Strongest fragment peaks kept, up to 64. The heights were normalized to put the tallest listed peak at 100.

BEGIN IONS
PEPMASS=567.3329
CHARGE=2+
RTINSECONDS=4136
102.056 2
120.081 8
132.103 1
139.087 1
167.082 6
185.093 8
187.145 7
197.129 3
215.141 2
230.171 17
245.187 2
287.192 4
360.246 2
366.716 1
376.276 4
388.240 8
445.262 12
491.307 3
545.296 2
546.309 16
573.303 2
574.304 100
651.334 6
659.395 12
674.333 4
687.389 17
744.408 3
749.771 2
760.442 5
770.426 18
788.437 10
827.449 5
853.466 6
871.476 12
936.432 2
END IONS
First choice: (tmt)-GTGELTTLL (confidence 99%)
Mods: a TMT 6/10/11-plex tag on the N-terminus; Precursor error: -2.6 ppm; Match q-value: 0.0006; Cleavage: one end was not made by the enzyme; Order taken from the database: none
Explained peaks: 132.10 -> y1; 245.19 -> y2; 287.19 -> b1; 388.24 -> b2; 445.26 -> b3; 574.30 -> b4; 687.39 -> b5; 788.44 -> b6; 770.43 -> b6-H2O; 871.48 -> b7-H2O; 360.25 -> a2; 546.31 -> a4; 659.40 -> a5; 760.44 -> a6; 187.15 -> internal-LT-CO; 197.13 -> internal-LT-H2O; 215.14 -> internal-LT; 102.06 -> imm. E; 230.17 -> whole tag

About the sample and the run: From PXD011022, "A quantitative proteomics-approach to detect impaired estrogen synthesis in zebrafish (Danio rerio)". Sample organism: Danio rerio. Sample details: material: liver; time: 21 days exposure. The protease used was trypsin. Acquisition was done on Q Exactive.